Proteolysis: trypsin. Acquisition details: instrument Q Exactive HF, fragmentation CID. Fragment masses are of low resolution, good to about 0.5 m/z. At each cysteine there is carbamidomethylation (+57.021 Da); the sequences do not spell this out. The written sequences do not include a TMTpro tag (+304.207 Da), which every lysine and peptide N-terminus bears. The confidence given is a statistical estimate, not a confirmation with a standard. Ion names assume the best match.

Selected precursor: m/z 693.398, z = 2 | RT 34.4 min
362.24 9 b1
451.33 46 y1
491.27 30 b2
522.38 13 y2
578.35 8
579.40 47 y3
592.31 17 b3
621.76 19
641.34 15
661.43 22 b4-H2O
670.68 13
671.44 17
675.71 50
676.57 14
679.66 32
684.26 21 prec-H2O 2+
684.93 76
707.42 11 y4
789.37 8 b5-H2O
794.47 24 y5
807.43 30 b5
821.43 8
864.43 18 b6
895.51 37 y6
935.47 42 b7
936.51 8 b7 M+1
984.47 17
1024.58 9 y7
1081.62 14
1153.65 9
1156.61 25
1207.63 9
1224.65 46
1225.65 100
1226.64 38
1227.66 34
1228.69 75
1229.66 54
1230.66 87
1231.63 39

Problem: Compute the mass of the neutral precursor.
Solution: 1384.781 Da. Working: subtract the proton mass 1.00728 from the m/z, then multiply by 2.

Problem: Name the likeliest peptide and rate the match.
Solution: GETSQGAK, 0.99

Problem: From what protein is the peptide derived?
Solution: Ubiquitin carboxyl-terminal hydrolase 54 (USP54, Q70EL1), residues 1514 to 1521.

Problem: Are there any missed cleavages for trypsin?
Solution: No site was missed.